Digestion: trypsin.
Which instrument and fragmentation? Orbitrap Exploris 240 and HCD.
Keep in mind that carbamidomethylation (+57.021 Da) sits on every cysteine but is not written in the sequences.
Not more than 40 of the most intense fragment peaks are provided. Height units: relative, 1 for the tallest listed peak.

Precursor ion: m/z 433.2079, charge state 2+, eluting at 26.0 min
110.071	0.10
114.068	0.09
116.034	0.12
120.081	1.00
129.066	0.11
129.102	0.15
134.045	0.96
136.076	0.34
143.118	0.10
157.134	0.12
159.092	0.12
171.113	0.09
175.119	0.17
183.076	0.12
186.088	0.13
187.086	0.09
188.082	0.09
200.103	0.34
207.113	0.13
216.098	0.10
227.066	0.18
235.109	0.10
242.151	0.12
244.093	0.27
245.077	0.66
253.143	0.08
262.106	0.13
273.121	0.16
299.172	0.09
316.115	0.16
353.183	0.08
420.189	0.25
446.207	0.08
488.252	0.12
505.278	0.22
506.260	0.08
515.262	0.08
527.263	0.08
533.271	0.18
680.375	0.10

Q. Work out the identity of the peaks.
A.
134.045	y(1) +D
262.106	y(2) +Q
235.109	b(2) +FS
420.189	b(4) +QG
533.271	b(5) +L
116.034	y(1)-H2O
244.093	y(2)-H2O
245.077	y(2)-NH3
316.115	y(3)-NH3
515.262	b(5)-H2O
207.113	a(2)
505.278	a(5)
143.118	internal GL-CO
171.113	internal GL
186.088	internal QG
200.103	internal AQ
216.098	internal SQ
242.151	internal GLA
273.121	internal SQG
299.172	internal QGL
120.081	Imm-F

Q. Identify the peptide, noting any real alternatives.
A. FSQGLAQD - 99%

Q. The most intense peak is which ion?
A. Peak m/z 120.081 -> Imm-F: the immonium ion of phenylalanine.

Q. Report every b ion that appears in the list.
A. b2, b4 and b5.

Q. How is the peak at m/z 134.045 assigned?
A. The ion at m/z 134.045 is y(1), corresponding to the last residue (D), charge 1+.